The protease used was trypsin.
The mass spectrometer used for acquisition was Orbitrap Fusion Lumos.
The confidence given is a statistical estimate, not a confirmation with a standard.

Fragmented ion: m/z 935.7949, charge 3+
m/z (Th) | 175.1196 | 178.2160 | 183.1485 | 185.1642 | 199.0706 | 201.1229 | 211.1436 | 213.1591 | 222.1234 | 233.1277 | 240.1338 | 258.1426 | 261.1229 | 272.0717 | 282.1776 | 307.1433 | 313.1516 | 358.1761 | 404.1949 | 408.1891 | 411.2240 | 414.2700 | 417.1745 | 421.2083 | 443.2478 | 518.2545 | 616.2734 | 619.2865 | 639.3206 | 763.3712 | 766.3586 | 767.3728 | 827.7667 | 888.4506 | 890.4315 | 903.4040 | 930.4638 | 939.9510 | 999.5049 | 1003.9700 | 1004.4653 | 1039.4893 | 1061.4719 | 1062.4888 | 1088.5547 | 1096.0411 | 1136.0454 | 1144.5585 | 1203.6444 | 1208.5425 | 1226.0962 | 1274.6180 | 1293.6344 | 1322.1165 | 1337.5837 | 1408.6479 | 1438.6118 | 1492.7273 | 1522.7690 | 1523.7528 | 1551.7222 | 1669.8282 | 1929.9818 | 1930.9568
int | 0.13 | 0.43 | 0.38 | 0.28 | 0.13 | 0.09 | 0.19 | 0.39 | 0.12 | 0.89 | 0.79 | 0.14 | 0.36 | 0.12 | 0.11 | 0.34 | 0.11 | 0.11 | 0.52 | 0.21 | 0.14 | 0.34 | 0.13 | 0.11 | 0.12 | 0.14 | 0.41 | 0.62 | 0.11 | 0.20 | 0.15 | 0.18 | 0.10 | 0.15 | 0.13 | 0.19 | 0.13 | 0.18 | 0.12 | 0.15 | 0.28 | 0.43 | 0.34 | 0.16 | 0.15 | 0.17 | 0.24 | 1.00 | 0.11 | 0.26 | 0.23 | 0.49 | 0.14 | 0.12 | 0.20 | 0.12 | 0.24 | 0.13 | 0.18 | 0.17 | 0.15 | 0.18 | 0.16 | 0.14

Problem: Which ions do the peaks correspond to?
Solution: 307.1433 [y2], 408.1891 [y3], 619.2865 [y5], 766.3586 [y6], 1293.6344 [y10], 1408.6479 [y11], 1003.9700 [y16 2+], 1039.4893 [y17 2+], 1096.0411 [y18 2+], 1144.5585 [y19 2+], 1226.0962 [y20 2+], 1274.6180 [y21 2+], 258.1426 [b2], 518.2545 [b4], 930.4638 [y15-H2O 2+], 1136.0454 [y19-NH3 2+], 240.1338 [b2-H2O], 282.1776 [int(PIA)], 313.1516 [int(PNT)], 358.1761 [int(PYP)], 411.2240 [int(PIAE)], 1004.4653 [y16 2+ 13C]

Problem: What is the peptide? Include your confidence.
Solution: EKPYPIAEVEQLDRLEEFPNTC[+57.0215]K [firm]

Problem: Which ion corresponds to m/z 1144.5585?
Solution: m/z 1144.5585 is y19 2+: the last 19 residues (PIAEVEQLDRLEEFPNTCK), charge 2+.

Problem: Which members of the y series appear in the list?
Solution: y2, y3, y5, y6, y10, y11, y16, y17, y18, y19, y20 and y21.